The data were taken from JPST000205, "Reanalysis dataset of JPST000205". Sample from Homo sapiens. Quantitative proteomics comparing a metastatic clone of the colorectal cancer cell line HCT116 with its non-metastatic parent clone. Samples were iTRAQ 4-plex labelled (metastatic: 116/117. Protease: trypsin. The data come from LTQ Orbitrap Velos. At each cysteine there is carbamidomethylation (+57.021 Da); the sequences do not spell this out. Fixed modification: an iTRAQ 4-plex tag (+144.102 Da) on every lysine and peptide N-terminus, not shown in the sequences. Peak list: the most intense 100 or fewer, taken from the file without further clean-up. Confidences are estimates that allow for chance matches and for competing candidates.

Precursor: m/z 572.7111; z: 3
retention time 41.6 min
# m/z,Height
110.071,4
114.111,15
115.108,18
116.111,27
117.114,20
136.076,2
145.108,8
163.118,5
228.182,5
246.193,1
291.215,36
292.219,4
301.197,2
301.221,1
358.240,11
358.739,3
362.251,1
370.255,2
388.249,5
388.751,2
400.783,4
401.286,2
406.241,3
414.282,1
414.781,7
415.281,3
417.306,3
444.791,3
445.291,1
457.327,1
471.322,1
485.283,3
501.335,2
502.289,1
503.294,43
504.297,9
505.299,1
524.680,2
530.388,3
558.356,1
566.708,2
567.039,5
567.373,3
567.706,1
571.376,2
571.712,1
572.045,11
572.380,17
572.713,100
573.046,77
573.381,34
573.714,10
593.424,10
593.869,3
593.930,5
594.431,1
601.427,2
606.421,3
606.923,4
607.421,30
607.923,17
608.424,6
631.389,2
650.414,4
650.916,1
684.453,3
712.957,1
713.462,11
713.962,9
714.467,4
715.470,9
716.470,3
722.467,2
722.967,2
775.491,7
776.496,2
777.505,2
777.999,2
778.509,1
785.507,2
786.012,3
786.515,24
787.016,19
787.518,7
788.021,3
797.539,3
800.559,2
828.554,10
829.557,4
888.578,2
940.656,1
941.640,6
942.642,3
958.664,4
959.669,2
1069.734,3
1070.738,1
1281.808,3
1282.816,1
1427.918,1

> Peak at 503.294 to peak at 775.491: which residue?
Taking the difference yields 272.197, in agreement with lysine (K) with an iTRAQ 4-plex tag, residue mass 272.197.

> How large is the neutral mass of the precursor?
1715.111 Da, obtained as 3 × (m/z − 1.00728).

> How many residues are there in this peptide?
Peptide length = 10 residues.

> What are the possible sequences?
KIANLLKPDK (high)

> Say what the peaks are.
tag reporter 114.111; tag reporter 115.108; tag reporter 116.111; tag reporter 117.114; tag ion 145.108; y1 291.215; y1 iso1 292.219; b3^2 301.221; b4^2 358.240; b4^2 iso1 358.739; KP internal 370.255; y4^2 388.249; y4^2 iso1 388.751; y2 406.241; b5^2 414.781; b5^2 iso1 415.281; b1 417.306; y5^2 444.791; y5^2 iso1 445.291; b6^2 471.322; y3-H2O 485.283; y6^2 501.335; y3 503.294; y3 iso1 504.297; y3 iso2 505.299; b2 530.388; y7^2 558.356; parent-H2O^3 566.708; parent-NH3^3 567.039; parent-NH3^3 iso1 567.373; parent-NH3^3 iso2 567.706; parent^3 572.713; parent^3 iso1 573.046; parent^3 iso2 573.381; parent^3 iso3 573.714; y8^2 593.869; b3 601.427; b7^2 607.421; b7^2 iso1 607.923; b7^2 iso2 608.424; y9^2 650.414; y9^2 iso1 650.916; b9^2 713.462; b9^2 iso1 713.962; b9^2 iso2 714.467; b4 715.470; b4 iso1 716.470; y4 775.491; y4 iso1 776.496; y4 iso2 777.505; y4 iso3 778.509; a5 800.559; b5 828.554; b5 iso1 829.557; y5 888.578; b6 941.640; b6 iso1 942.642; y9-H2O 1281.808; y9-H2O iso1 1282.816

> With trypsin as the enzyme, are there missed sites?
1, after K1.

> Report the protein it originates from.
Retinol-binding protein 1 (RBP1, P09455), residues 32 to 41.